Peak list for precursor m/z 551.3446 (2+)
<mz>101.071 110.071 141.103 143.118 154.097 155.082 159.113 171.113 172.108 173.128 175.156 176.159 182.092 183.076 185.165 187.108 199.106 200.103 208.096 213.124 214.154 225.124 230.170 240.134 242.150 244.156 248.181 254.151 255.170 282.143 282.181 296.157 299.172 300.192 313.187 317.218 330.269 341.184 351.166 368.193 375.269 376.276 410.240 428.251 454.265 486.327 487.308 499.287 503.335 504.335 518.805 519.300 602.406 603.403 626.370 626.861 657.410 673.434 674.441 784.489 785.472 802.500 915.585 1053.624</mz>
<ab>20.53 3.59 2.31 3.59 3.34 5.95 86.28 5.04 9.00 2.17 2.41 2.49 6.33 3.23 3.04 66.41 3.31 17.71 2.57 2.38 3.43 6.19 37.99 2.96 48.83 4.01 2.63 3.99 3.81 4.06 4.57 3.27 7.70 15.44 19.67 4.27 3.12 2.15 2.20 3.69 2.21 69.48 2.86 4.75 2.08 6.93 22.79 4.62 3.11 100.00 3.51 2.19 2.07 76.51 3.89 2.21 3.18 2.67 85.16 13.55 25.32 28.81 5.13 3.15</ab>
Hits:
#1 SVIQAVQK[TMT6plex]: 0.95
Calculated mass: 1100.6756 Da
Mass error: -0.9 ppm
Intensity explained: 86%
Cleavages seen: 6 of 7
Measured neutral mass: 1100.675 Da
Peak labels: 101.071 = imm Q, 143.118 = int(AV-CO), 159.113 = a2, 171.113 = int(AV), 172.108 = int(QA-CO), 187.108 = b2, 200.103 = int(QA), 214.154 = int(IQ-CO), 230.170 = intact tag, 242.150 = int(IQ), 282.181 = b3-H2O, 299.172 = int(QAV), 300.192 = b3, 313.187 = int(IQA), 376.276 = y1, 410.240 = b4-H2O, 428.251 = b4, 486.327 = y2-H2O, 487.308 = y2-NH3, 499.287 = b5, 504.335 = y2, 603.403 = y3, 657.410 = y4-NH3, 674.441 = y4, 785.472 = y5-NH3, 802.500 = y5, 915.585 = y6

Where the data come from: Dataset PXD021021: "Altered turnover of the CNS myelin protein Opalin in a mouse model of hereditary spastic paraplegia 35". The sample was obtained from Mus musculus. Protease for the digest: trypsin. Measurements were performed with LTQ Orbitrap Velos as the instrument. Note that fragments of known charge are reported as if singly charged.